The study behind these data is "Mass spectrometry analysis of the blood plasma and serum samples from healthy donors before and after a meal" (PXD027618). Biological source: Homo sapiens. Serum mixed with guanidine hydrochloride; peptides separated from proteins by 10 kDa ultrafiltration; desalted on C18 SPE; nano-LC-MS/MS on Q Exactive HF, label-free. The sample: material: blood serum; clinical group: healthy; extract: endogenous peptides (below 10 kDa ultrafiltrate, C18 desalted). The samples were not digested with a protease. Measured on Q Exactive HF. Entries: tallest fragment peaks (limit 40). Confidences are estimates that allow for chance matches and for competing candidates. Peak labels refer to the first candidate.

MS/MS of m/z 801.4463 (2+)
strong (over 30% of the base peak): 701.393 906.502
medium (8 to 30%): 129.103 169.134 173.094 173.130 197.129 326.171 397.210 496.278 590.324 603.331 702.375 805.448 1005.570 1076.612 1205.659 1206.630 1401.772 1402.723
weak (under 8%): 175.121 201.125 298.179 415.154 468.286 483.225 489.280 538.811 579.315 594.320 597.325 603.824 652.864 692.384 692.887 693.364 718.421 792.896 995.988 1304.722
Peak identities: 175.121 -> y1 +R, 489.280 -> y4 +SNI, 590.324 -> y5 +T, 718.421 -> y6 +K, 805.448 -> y7 +S, 906.502 -> y8 +T, 1005.570 -> y9 +V, 1076.612 -> y10 +A, 538.811 -> y10 2+, 1205.659 -> y11 +E, 603.331 -> y11 2+, 1304.722 -> y12 +V, 652.864 -> y12 2+, 1401.772 -> y13 +P, 701.393 -> y13 2+, 201.125 -> b2 +TV, 298.179 -> b3 +P, 597.325 -> b6 +VEA, 594.320 -> y11-H2O 2+, 692.384 -> y13-H2O 2+, 692.887 -> y13-NH3 2+, 579.315 -> b6-H2O, 173.130 -> a2, 169.134 -> VP-CO internal, 197.129 -> VP internal, 326.171 -> PVE internal, 397.210 -> PVEA internal, 496.278 -> PVEAV internal
Sequence: TVPVEAVTSKTSNIR
Estimated probability: 0.99
Alternative assignments: nothing close
Monoisotopic mass: 1600.8784 Da
Mass error: -0.2 ppm
Share of listed intensity explained: 81%
Backbone bonds with an ion: 11 of 14
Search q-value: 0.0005
From protein: Src substrate cortactin (CTTN, Q14247)
Location: 337-351
Species: Homo sapiens
Neutral mass: 1600.878 Da
Order not fixed by the main ion series: T1-V2, S12-I14